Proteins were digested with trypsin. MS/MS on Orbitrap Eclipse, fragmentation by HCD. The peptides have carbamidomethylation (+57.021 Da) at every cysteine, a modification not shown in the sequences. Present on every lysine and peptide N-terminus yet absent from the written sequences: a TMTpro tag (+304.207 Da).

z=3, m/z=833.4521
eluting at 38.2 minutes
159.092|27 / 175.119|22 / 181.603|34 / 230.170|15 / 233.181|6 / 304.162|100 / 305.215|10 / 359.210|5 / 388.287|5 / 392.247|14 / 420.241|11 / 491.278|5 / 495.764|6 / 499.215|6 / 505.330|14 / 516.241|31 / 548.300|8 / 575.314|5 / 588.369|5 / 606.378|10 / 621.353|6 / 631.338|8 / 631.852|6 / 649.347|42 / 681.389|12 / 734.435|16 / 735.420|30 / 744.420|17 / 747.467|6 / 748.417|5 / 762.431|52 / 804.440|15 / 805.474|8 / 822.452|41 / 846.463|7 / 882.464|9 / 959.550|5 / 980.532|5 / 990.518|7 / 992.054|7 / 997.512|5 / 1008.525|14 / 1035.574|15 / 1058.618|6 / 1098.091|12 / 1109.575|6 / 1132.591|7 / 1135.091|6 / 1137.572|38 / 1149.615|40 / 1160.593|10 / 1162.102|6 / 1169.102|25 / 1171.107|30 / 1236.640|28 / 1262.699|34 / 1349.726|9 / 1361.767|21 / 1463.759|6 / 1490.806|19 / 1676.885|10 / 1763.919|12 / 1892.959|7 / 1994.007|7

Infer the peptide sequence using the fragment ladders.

Precursor record: m/z 833.4521 | charge 3+ | neutral mass 2497.334 Da.

Stepping through the y ions from the C-terminus, beginning from water plus a proton (19.018):
y1 175.119: +156.101 = R
y2 304.162: +129.043 = E
y4 516.241: +212.079 = maybe D + P; order not shown
y6 1035.574: +519.333 = maybe K(+304.21) + S; order not shown
y7 1149.615: +114.041 = N
y8 1262.699: +113.084 = L/I
y9 1361.767: +99.068 = V
y10 1490.806: +129.039 = E
y11 1676.885: +186.079 = W
y12 1763.919: +87.034 = S
y13 1892.959: +129.040 = E
y14 1994.007: +101.048 = T
Interval from the last y ion to the full peptide (MH+): 504.33 = maybe L/I + S, or T + V, after taking off the terminal +304.21; order not shown

b series (read from the N-terminus; start 1.007, a proton):
b1 392.247: +391.240 = S with the terminal +304.21
b2 505.330: +113.083 = L/I
b3 606.378: +101.048 = T
b4 735.420: +129.042 = E
b5 822.452: +87.032 = S
b6 1008.525: +186.073 = W
b7 1137.572: +129.047 = E
b8 1236.640: +99.068 = V
b9 1349.726: +113.086 = L/I
b10 1463.759: +114.033 = N

Sequence with mass gaps: SLTESWEVLN[519.333][212.079]ER. Leu and Ile weigh the same, so both are written L.

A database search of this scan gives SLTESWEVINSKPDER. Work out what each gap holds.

519.333: SK[TMTpro], 519.334 by calculation
212.079: PD, 212.080 by calculation
Its calculated mass is 2497.331 Da, and the precursor gives 2497.334.

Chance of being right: 99%
Fragment assignments:
- W immonium, 159.092
- y1, 175.119
- y2, 304.162
- intact tag, 305.215
- b1, 392.247
- y4-17, 499.215
- b2, 505.330
- y4, 516.241
- y7^2+, 575.314
- b3-18, 588.369
- b3, 606.378
- y8^2+, 631.852
- y9^2+, 681.389
- b4, 735.420
- int. INSK, 747.467
- b5-18, 804.440
- b5, 822.452
- y12^2+, 882.464
- a6, 980.532
- b6-18, 990.518
- b12^2+, 992.054
- y14^2+, 997.512
- b6, 1008.525
- y6, 1035.574
- b14^2+, 1098.091
- a7, 1109.575
- y7-17, 1132.591
- b7, 1137.572
- y7, 1149.615
- b8, 1236.640
- y8, 1262.699
- b9, 1349.726
- y9, 1361.767
- b10, 1463.759
- y10, 1490.806
- y11, 1676.885
- y12, 1763.919
- y13, 1892.959
- y14, 1994.007